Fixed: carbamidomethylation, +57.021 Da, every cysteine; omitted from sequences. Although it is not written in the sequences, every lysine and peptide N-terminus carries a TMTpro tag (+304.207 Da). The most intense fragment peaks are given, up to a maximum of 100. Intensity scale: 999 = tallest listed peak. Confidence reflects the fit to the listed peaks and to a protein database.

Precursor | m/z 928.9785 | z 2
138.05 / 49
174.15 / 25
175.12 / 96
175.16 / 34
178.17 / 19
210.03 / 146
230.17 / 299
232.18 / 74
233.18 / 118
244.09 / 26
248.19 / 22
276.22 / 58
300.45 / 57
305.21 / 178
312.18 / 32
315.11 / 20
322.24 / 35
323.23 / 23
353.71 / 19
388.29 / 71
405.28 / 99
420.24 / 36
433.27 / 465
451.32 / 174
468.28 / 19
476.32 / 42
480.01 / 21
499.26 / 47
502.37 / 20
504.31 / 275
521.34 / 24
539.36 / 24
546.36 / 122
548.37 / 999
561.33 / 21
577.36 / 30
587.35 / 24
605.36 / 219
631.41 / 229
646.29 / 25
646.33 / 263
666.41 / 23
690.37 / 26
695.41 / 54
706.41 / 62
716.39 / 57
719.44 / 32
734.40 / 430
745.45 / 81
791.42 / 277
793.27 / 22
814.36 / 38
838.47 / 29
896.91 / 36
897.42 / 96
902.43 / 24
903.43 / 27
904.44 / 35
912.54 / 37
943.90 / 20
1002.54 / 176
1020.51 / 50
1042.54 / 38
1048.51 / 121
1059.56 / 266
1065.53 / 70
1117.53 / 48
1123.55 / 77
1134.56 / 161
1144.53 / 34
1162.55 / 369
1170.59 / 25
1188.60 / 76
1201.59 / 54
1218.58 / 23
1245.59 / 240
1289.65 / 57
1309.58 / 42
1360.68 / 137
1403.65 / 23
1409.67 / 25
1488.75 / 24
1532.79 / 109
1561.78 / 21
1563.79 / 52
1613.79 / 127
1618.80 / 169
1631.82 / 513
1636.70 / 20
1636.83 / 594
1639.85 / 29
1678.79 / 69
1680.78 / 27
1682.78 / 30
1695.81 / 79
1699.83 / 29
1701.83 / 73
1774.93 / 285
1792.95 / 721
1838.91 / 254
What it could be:
1. QATEGPCNM[+15.9949]PK, 99%
PTMs: oxidation on M9
Calculated monoisotopic mass: 1855.9418 Da
Share of listed intensity explained: 48%
Bonds covered: 9 of 10
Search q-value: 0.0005
Precursor neutral mass: 1855.942 Da
Interpreted peaks:
548.37 → y2
433.27 → b1
734.40 → b4
1162.55 → b8
791.42 → b5
504.31 → b2
1059.56 → y7-CH4SO
1245.59 → b9-CH4SO
631.41 → y3-CH4SO
605.36 → b3
305.21 → tag ion
1002.54 → y6-CH4SO
451.32 → y1
1134.56 → a8
1360.68 → y10-CH4SO
1048.51 → b7
405.28 → a1
745.45 → y4-CH4SO
1123.55 → y7
1188.60 → y8-CH4SO
706.41 → a4
716.39 → b4-H2O
1289.65 → y9-CH4SO
695.41 → y3
1020.51 → a7
476.32 → a2
1309.58 → b9
577.36 → a3
587.35 → b3-H2O
315.11 → internal-GPC

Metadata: This one is from Homo sapiens. Proteins were digested with trypsin. Acquisition was done on Q Exactive HF-X. Note that fragments of known charge are reported as if singly charged.